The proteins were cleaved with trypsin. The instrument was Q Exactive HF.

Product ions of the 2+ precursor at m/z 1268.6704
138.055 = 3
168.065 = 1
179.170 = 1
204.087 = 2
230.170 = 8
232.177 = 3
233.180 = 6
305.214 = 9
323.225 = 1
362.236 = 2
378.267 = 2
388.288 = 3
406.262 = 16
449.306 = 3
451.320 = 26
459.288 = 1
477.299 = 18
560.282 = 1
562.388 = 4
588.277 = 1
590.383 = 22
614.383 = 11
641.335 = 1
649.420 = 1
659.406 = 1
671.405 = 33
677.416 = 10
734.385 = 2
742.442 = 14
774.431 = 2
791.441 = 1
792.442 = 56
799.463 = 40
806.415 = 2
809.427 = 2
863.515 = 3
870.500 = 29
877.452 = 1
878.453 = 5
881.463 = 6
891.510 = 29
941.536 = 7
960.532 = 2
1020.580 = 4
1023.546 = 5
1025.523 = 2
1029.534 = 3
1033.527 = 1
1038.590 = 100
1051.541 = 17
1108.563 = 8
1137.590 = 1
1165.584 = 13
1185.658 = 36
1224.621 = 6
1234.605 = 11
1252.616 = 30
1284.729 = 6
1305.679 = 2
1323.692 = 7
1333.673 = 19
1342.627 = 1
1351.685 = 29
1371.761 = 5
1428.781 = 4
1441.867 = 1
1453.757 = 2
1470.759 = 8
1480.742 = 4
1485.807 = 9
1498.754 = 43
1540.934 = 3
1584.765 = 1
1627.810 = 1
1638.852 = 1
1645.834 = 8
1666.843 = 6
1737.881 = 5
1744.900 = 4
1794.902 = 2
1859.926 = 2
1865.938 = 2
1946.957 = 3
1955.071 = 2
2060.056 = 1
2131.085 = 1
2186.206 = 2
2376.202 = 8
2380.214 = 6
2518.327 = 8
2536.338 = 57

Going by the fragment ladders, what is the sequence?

The neutral mass is 2535.326 Da for the 2+ precursor at m/z 1268.6704.

Starting from water plus a proton (19.018), the y series reads from the C-terminus:
y1 451.320: +432.302 = K(+304.21)
y2 614.383: +163.063 = Y
y3 671.405: +57.022 = G
y4 742.442: +71.037 = A
y5 799.463: +57.021 = G
y6 870.500: +71.037 = A
y7 941.536: +71.036 = A
y8 1038.590: +97.054 = P
y9 1185.658: +147.068 = F
y10 1284.729: +99.071 = V
y11 1371.761: +87.032 = S
y12 1428.781: +57.020 = G
y13 1485.807: +57.026 = G
y14 1645.834: +160.027 = C(+57.02)
y15 1744.900: +99.066 = V
y16 1859.926: +115.026 = D
y17 1946.957: +87.031 = S
y18 2060.056: +113.099 = L/I
y19 2131.085: +71.029 = A
Difference between MH+ and the last y ion: 405.25 = T with the terminal +304.21

b ions: N-terminus first, starting mass one proton (1.007):
b1 406.262: +405.255 = T with the terminal +304.21
b2 477.299: +71.037 = A
b3 590.383: +113.084 = L/I
b4 677.416: +87.033 = S
b5 792.442: +115.026 = D
b6 891.510: +99.068 = V
b7 1051.541: +160.031 = C(+57.02)
b8 1108.563: +57.022 = G
b9 1165.584: +57.021 = G
b10 1252.616: +87.032 = S
b11 1351.685: +99.069 = V
b12 1498.754: +147.069 = F
b14 1666.843: +168.089 = possibly A + P
b15 1737.881: +71.038 = A
b16 1794.902: +57.021 = G
b17 1865.938: +71.036 = A
Going from the last b ion to the whole peptide (MH+ minus water): 652.38 = a stretch that the mass alone does not identify

Peptide: (tmtpro)-TALSDVC(cam)GGSVFPAAGAGYK(tmtpro) | calculated mass: 2535.329 Da. The steps do not tell L from I, so the letters chosen there are not shown by the ladders.

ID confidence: 99%
Peaks accounted for: cleaved tag = 305.21, a1 = 378.27, b1 = 406.26, a2 = 449.31, y1 = 451.32, b2-H2O = 459.29, b2 = 477.30, a3 = 562.39, b3 = 590.38, y2 = 614.38, a4 = 649.42, b4-H2O = 659.41, y3 = 671.41, b4 = 677.42, y4 = 742.44, b5-H2O = 774.43, b5 = 792.44, y5 = 799.46, a6 = 863.52, y6 = 870.50, b6 = 891.51, y7 = 941.54, a7 = 1023.55, b7-H2O = 1033.53, y8 = 1038.59, b7 = 1051.54, b8 = 1108.56, a9 = 1137.59, b9 = 1165.58, y9 = 1185.66, a10 = 1224.62, b10-H2O = 1234.61, b10 = 1252.62, y10 = 1284.73, a11 = 1323.69, b11-H2O = 1333.67, b11 = 1351.69, y11 = 1371.76, y12 = 1428.78, a12 = 1470.76, b12-H2O = 1480.74, y13 = 1485.81, b12 = 1498.75, y14-H2O = 1627.81, a14 = 1638.85, y14 = 1645.83, b14 = 1666.84, b15 = 1737.88, y15 = 1744.90, b16 = 1794.90, y16 = 1859.93, b17 = 1865.94, y17 = 1946.96, y18 = 2060.06, y19 = 2131.09, parent = 2536.34